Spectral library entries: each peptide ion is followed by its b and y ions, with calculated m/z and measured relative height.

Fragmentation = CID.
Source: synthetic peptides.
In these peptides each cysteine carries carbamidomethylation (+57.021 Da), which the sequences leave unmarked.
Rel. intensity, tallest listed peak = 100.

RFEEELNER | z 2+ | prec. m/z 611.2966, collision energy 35
[175.12] 14 y1
[304.18] 21 b2
[402.70] 3 b6++
[418.20] 8 y3
[433.22] 44 b3
[524.24] 4 b8++
[531.29] 88 y4
[562.26] 64 b4
[660.33] 67 y5
[691.30] 100 b5
[789.37] 69 y6
[804.39] 51 b6
[918.43] 78 b7
[1047.47] 91 b8
[1065.48] 70 y8

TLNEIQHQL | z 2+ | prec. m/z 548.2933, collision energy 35
[215.14] 24 b2
[260.16] 3 y2
[329.18] 4 b3
[397.22] 41 y3
[418.72] 2 b7++
[441.23] 34 y7++
[458.22] 19 b4
[482.75] 16 b8++
[497.77] 5 y8++
[525.28] 57 y4
[571.31] 15 b5
[638.36] 33 y5
[699.37] 14 b6
[767.40] 17 y6
[836.43] 6 b7
[881.45] 100 y7
[964.48] 2 b8

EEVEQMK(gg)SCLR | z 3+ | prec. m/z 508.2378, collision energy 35
[175.12] 3 y1
[224.62] 2 y3++
[259.09] 2 b2
[268.14] 8 y4++
[288.20] 14 y2
[358.16] 4 b3
[389.21] 86 y5++
[448.23] 20 y3
[454.73] 48 y6++
[487.20] 7 b4
[494.72] 9 b7++
[518.75] 22 y7++
[535.27] 100 y4
[538.24] 2 b8++
[583.28] 50 y8++
[615.26] 4 b5
[618.26] 2 b9++
[632.81] 27 y9++
[697.33] 2 y10++
[746.30] 6 b6

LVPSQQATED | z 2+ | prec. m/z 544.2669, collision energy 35
[213.16] 16 b2
[263.09] 24 y2
[364.14] 39 y3
[397.24] 5 b4
[435.17] 50 y4
[525.30] 95 b5
[563.23] 100 y5
[653.36] 58 b6
[691.29] 11 y6
[724.40] 55 b7
[825.45] 42 b8
[875.37] 26 y8
[954.49] 18 b9

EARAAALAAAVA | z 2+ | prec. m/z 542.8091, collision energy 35
[189.12] 2 y2
[402.23] 1 y5
[413.23] 4 b9++
[448.75] 46 b10++
[498.29] 100 b11++
[499.26] 26 b5
[515.32] 1 y6
[683.38] 2 b7
[754.42] 2 b8
[825.46] 2 b9
[896.49] 11 b10

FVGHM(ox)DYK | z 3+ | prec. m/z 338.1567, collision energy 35
[221.12] 2 b4++
[247.14] 20 b2
[286.62] 1 y4++
[294.63] 1 b5++
[310.18] 32 y2
[352.15] 22 b6++
[383.66] 100 y6++
[425.20] 2 y3
[433.20] 21 y7++
[433.68] 10 b7++
[441.22] 9 b4
[572.24] 2 y4

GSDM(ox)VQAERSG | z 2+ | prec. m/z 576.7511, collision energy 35
[260.09] 4 b3
[319.17] 53 y3
[324.16] 1 y6++
[407.12] 17 b4
[447.21] 9 y8++
[448.22] 47 y4
[495.72] 83 b9++
[504.72] 25 y9++
[506.19] 45 b5
[519.25] 100 y5
[539.24] 29 b10++
[548.24] 7 y10++
[634.25] 35 b6
[647.31] 83 y6
[705.29] 23 b7
[746.38] 28 y7
[834.33] 32 b8
[893.41] 9 y8
[990.43] 11 b9
[1008.44] 3 y9

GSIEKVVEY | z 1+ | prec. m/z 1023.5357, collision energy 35
[387.19] 8 b4
[515.28] 11 b5
[614.35] 71 b6
[637.36] 9 y5
[713.42] 76 b7
[766.40] 5 y6
[842.46] 100 b8
[879.48] 1 y7